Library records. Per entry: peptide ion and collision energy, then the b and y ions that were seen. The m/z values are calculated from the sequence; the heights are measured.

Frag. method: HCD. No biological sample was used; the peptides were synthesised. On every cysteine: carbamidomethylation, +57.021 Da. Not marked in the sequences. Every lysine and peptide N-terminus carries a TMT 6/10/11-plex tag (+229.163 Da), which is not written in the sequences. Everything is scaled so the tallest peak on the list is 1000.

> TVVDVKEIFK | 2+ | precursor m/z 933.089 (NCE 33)
```
- (331.218,180) "b1"
- (376.276,700) "y1"
- (430.286,260) "b2"
- (523.344,320) "y2"
- (529.355,250) "b3"
- (611.402,1000) "y6++"
- (636.428,220) "y3"
- (644.382,600) "b4"
- (671.921,140) "b8++"
- (745.455,190) "b9++"
- (1221.797,260) "y6"
- (1336.824,170) "y7"
- (1342.835,210) "b8"
```

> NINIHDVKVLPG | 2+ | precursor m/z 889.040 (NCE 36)
```
- (173.092,80) "y2"
- (344.213,250) "b1"
- (457.297,140) "b2"
- (571.340,320) "b3"
- (684.424,250) "b4"
- (696.922,1000) "b8++"
- (742.502,120) "y5"
- (746.456,740) "b9++"
- (802.998,570) "b10++"
- (821.483,140) "b5"
- (841.571,120) "y6"
- (936.510,560) "b6"
- (956.598,90) "y7"
- (1035.578,220) "b7"
- (1093.657,120) "y8"
```

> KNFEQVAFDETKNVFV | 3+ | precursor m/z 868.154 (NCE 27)
```
- (265.155,206) "y2"
- (294.218,59) "b1++"
- (424.773,59) "b3++"
- (489.295,206) "b4++"
- (553.324,441) "b5++"
- (602.858,853) "b6++"
- (638.377,1000) "b7++"
- (664.358,59) "y9++"
- (711.911,382) "b8++"
- (769.424,529) "b9++"
- (833.946,323) "b10++"
- (884.470,147) "b11++"
- (936.572,147) "y6"
- (1063.099,147) "b12++"
- (1065.614,147) "y7"
- (1120.120,59) "b13++"
- (1169.654,88) "b14++"
- (1180.641,206) "y8"
- (1327.710,206) "y9"
- (1398.747,206) "y10"
```

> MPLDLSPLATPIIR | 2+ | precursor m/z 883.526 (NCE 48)
```
- (175.119,860) "y1"
- (288.203,130) "y2"
- (361.211,1000) "b1"
- (458.263,110) "b2"
- (498.340,330) "y4"
- (571.348,140) "b3"
- (599.388,70) "y5"
- (670.425,70) "y6"
- (686.374,780) "b4"
- (783.509,40) "y7"
- (799.459,120) "b5"
- (880.561,170) "y8"
- (886.491,240) "b6"
- (967.594,70) "y9"
- (1080.678,260) "y10"
- (1195.704,40) "y11"
- (1405.841,90) "y13"
```

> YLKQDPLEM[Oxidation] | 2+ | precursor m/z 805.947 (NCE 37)
```
- (166.053,10) "y1"
- (393.234,70) "b1"
- (496.321,50) "b4++"
- (505.233,10) "y4"
- (506.318,40) "b2"
- (553.834,1000) "b5++"
- (602.361,50) "b6++"
- (658.903,90) "b7++"
- (723.424,80) "b8++"
- (863.576,30) "b3"
- (991.634,20) "b4"
- (1106.661,80) "b5"
```

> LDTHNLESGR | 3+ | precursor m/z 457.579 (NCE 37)
```
- (175.119,150) "y1"
- (232.140,40) "y2"
- (319.172,370) "y3"
- (343.254,120) "b1"
- (348.698,210) "b4++"
- (405.719,260) "b5++"
- (406.704,90) "y7++"
- (448.215,340) "y4"
- (458.281,1000) "b2"
- (462.261,30) "b6++"
- (559.329,660) "b3"
- (561.299,380) "y5"
- (675.342,560) "y6"
- (696.388,70) "b4"
- (810.431,10) "b5"
- (812.401,30) "y7"
```

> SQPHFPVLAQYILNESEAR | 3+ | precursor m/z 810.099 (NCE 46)
```
- (175.119,160) "y1"
- (246.156,160) "y2"
- (317.202,190) "b1"
- (340.190,500) "b4++"
- (413.724,210) "b5++"
- (445.261,1000) "b2"
- (462.231,100) "y4"
- (511.785,70) "b7++"
- (542.314,80) "b3"
- (568.327,20) "b8++"
- (591.273,20) "y5"
- (679.372,280) "b4"
- (705.316,50) "y6"
- (818.400,90) "y7"
- (826.441,80) "b5"
- (931.484,30) "y8"
- (1094.548,30) "y9"
- (1222.606,10) "y10"
- (1293.643,30) "y11"
```

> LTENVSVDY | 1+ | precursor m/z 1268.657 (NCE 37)
```
- (297.108,20) "y2"
- (343.254,470) "b1"
- (444.302,310) "b2"
- (573.345,620) "b3"
- (687.387,1000) "b4"
- (786.456,220) "b5"
- (873.488,190) "b6"
- (972.556,20) "b7"
- (1087.583,50) "b8"
```

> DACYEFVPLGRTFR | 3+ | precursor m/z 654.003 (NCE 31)
```
- (175.119,400) "y1"
- (423.751,600) "y7++"
- (546.819,600) "y9++"
- (576.265,400) "b3"
- (739.328,200) "b4"
- (808.406,400) "y13++"
- (846.494,600) "y7"
- (868.371,1000) "b5"
- (893.445,200) "b13++"
- (1015.439,600) "b6"
- (1114.508,200) "b7"
```

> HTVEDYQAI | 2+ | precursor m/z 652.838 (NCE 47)
```
- (132.102,290) "y1"
- (203.139,100) "y2"
- (348.698,130) "b4++"
- (367.229,850) "b1"
- (406.211,290) "b5++"
- (468.277,800) "b2"
- (567.345,280) "b3"
- (696.388,220) "b4"
- (811.415,1000) "b5"
- (974.478,40) "b6"
```

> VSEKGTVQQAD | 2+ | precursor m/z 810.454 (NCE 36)
```
- (134.045,110) "y1"
- (205.082,90) "y2"
- (329.239,420) "b1"
- (333.140,70) "y3"
- (416.271,110) "b2"
- (461.199,40) "y4"
- (480.300,100) "b5++"
- (530.824,530) "b6++"
- (545.313,150) "b3"
- (580.358,470) "b7++"
- (644.387,1000) "b8++"
- (708.417,910) "b9++"
- (743.935,350) "b10++"
- (902.571,60) "b4"
- (1060.640,90) "b6"
- (1075.594,60) "y8"
- (1159.709,90) "b7"
- (1204.637,20) "y9"
- (1287.767,60) "b8"
- (1291.669,100) "y10"
```